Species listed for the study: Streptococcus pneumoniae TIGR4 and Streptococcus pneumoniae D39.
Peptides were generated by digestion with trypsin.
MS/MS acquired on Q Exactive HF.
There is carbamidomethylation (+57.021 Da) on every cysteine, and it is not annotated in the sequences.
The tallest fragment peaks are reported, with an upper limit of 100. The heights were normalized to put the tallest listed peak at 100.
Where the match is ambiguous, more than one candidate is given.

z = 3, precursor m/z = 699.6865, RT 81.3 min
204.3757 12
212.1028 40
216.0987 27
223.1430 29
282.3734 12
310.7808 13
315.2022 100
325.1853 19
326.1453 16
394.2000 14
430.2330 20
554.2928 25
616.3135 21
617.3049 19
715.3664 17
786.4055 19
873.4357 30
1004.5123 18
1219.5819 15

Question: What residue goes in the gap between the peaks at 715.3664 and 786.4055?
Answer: The observed gap, 71.0391, agrees with the residue mass of alanine (A), 71.0371.

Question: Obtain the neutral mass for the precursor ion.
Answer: 2096.038 Da, where the mass equals 3 times (m/z − 1.00728).

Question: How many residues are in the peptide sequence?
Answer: Residues: 19.

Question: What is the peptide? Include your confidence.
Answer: NTQPLPNISQMSAVWDPAK
Est. probability: 99%

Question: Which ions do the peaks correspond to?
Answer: 212.1028 int. PN, 216.0987 b2, 315.2022 y3, 325.1853 int. LPN, 326.1453 b3-H2O, 430.2330 y4, 554.2928 b5, 616.3135 y5, 715.3664 y6, 786.4055 y7, 873.4357 y8, 1219.5819 y11

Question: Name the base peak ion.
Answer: For m/z 315.2022, the assignment is y3: the last 3 residues (PAK), charge 1+.

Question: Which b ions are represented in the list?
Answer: b2 and b5.